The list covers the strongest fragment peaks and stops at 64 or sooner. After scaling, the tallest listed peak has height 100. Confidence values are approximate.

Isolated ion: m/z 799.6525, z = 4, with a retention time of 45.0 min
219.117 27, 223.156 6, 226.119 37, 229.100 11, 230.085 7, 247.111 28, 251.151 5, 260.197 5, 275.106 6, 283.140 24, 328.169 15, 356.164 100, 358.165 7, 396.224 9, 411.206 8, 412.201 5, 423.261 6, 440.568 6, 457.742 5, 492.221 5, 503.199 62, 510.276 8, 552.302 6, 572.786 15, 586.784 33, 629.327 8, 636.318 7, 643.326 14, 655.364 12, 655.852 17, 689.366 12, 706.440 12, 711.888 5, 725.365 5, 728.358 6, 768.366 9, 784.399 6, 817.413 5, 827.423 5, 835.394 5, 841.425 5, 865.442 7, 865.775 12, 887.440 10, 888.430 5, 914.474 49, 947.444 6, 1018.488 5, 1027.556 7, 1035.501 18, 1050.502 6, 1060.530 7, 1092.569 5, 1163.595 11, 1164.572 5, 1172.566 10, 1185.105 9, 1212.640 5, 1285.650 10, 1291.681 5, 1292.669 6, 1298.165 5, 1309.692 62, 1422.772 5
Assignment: C[Pyro-carbamidomethyl]IVM[Oxidation]VPQWGTHQTVHLPGQLPQHEYLK (favoured, 70%)
Neutral mass: 3194.581 Da
Fragment ions: 260.197 -> y2, 423.261 -> y3, 552.302 -> y4, 689.366 -> y5, 817.413 -> y6, 914.474 -> y7, 457.742 -> y7++, 1027.556 -> y8, 1212.640 -> y10, 1309.692 -> y11, 1422.772 -> y12, 711.888 -> y12++, 1185.105 -> y20++, 865.442 -> y22+++, 356.164 -> b3, 503.199 -> b4, 1291.681 -> y11-H2O, 1292.669 -> y11-NH3, 229.100 -> a2, 328.169 -> a3, 219.117 -> internal VM[Oxidation]-CO, 223.156 -> internal HL-CO, 226.119 -> internal PQ, 247.111 -> internal VM[Oxidation], 251.151 -> internal HL, 283.140 -> internal PGQ, 396.224 -> internal LPGQ, 412.201 -> internal PQW, 492.221 -> internal PQHE, 768.366 -> internal PQHEYL, 865.775 -> y22+++ isotope

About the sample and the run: Taxon: Homo sapiens. Sample details: strain: Flp-In T-REx HEK293; material: cell lysate; genotype: stable expression of EGFP-CALCOCO1; treatment: bait: EGFP-CALCOCO1; extract: GFP immunoprecipitate. Digested with trypsin. Acquisition: HCD on Q Exactive.